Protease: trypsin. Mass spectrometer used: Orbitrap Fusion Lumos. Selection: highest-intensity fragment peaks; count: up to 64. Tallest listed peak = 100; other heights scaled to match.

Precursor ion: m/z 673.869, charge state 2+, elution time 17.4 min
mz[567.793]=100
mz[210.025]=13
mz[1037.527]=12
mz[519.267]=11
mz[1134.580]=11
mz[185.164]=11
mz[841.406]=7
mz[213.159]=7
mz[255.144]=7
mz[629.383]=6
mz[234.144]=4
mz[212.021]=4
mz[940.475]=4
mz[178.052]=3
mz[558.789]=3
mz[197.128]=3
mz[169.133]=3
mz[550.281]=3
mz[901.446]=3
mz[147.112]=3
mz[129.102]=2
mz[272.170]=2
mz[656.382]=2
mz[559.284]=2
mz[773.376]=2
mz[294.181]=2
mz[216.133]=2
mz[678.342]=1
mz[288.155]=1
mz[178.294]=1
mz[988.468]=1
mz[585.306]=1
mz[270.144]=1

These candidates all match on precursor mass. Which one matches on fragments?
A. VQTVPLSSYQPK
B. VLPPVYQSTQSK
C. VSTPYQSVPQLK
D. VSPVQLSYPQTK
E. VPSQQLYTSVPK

Result: B, VLPPVYQSTQSK. Matched b and y ions: 1 for A, 11 for B, 2 for C, 1 for D and 2 for E.

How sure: secure
Fragment annotation: 567.793 [y10²⁺], 1037.527 [y9], 519.267 [y9²⁺], 1134.580 [y10], 185.164 [a2], 841.406 [y7], 213.159 [b2], 234.144 [y2], 940.475 [y8], 558.789 [y10-H2O²⁺], 197.128 [PV internal], 169.133 [PV-CO internal], 550.281 [y5], 147.112 [y1], 129.102 [y1-H2O], 559.284 [y10-NH3²⁺], 294.181 [PPV internal], 216.133 [y2-H2O], 678.342 [y6], 585.306 [PPVYQ internal]